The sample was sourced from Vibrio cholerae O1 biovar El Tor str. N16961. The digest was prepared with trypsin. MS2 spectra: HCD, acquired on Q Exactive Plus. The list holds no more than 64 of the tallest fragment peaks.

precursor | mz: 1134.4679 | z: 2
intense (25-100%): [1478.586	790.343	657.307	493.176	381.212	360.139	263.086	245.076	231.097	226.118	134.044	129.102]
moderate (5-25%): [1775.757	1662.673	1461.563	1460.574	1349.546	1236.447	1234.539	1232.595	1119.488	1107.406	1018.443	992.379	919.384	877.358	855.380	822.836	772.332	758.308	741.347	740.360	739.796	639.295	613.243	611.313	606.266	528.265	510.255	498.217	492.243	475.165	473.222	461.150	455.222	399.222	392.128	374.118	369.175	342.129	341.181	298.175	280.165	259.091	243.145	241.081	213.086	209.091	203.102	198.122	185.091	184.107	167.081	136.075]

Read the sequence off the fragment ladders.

The neutral mass calculated from the precursor m/z 1134.4679 and charge 2+ is 2266.921 Da.

y series read C-terminus first; origin at water plus a proton (19.018):
y1 134.044: +115.026 = D
y2 263.086: +129.042 = E
y3 392.128: +129.042 = E
y4 493.176: +101.048 = T
y ion 790.343: +297.167 = unidentified residues
y ion 919.384: +129.041 = E
Taking the last y ion from MH+ leaves 1348.54 = unidentified residues

b ions, from the N-terminus, starting at a proton (1.007):
b2 243.145: +242.138 = a mass that would fit E + L/I, or K + N
b4 455.222: +212.077 = a mass that would fit D + P
b ion 611.313: +156.091 = a mass that would fit R, or G + V
b ion 740.360: +129.047 = E
b ion 855.380: +115.020 = D
b ion 1018.443: +163.063 = Y
b ion 1119.488: +101.045 = T
b ion 1349.546: +230.058 = maybe D + D
b ion 1478.586: +129.040 = E
b ion 1662.673: +184.087 = a mass that would fit P + S
b ion 1775.757: +113.084 = L/I

These steps get as far as {242.138}{212.077}{156.091}EDYT{230.058}E{184.087}LTEED, leaving the gaps open. Mass does not tell L from I, so L stands for either.

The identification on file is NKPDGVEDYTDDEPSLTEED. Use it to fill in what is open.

Gap 242.138 -> NK (242.138)
Gap 212.077 -> PD (212.080)
Gap 156.091 -> GV (156.090)
Gap 230.058 -> DD (230.054)
Gap 184.087 -> PS (184.085)
Its calculated mass is 2266.924 Da, and the precursor gives 2266.921.

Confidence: secure, 99%
Peak assignments: 134.044 is y(1) +D | 263.086 is y(2) +E | 392.128 is y(3) +E | 493.176 is y(4) +T | 790.343 is y(7) +PSL | 919.384 is y(8) +E | 243.145 is b(2) +NK | 455.222 is b(4) +PD | 611.313 is b(6) +GV | 740.360 is b(7) +E | 855.380 is b(8) +D | 1018.443 is b(9) +Y | 1119.488 is b(10) +T | 1349.546 is b(12) +DD | 1478.586 is b(13) +E | 739.796 is b(13)++ | 1662.673 is b(15) +PS | 1775.757 is b(16) +L | 245.076 is y(2)-H2O | 374.118 is y(3)-H2O | 475.165 is y(4)-H2O | 772.332 is y(7)-H2O | 226.118 is b(2)-NH3 | 1460.574 is b(13)-H2O | 1461.563 is b(13)-NH3 | 822.836 is b(15)-H2O++ | 167.081 is internal PS-H2O | 185.091 is internal PS | 203.102 is internal TE-CO | 213.086 is internal PD | 231.097 is internal TE | 241.081 is internal EE-H2O | 259.091 is internal EE | 280.165 is internal PSL-H2O | 298.175 is internal PSL | 341.181 is internal KPD | 342.129 is internal DEP | 360.139 is internal TEE | 369.175 is internal PDGV | 399.222 is internal PSLT | 461.150 is internal TDDE | 473.222 is internal LTEE | 498.217 is internal PDGVE | 528.265 is internal PSLTE | 613.243 is internal PDGVED | 657.307 is internal PSLTEE | 136.075 is imm. Y